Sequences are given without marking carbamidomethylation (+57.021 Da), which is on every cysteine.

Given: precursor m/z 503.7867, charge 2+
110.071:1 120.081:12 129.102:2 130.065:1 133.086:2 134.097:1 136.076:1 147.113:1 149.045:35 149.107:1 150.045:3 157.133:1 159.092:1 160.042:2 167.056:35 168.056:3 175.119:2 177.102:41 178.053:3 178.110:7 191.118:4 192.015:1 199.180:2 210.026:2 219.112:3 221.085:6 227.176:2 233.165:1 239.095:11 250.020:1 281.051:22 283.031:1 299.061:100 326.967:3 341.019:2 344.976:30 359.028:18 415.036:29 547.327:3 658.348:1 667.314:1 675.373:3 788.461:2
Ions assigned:
175.12 → y1 +R
547.33 → y5
675.37 → y6 +Q
788.46 → y7 +L
219.11 → b2 +AF
658.35 → y6-17
191.12 → a2
120.08 → immonium F
Candidate: AFLQSLATR (90%)
Mods: none | Calculated monoisotopic mass: 1005.5607 Da | Explained intensity: 7% | Bonds covered: 4 of 8 | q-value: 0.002 | Residues whose order the peaks leave open: A1-F2, S5-T8

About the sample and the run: Digestion of the proteins employed trypsin. Instrument of acquisition: Orbitrap Fusion. Charge deconvolution was applied to those fragments whose charge was readable.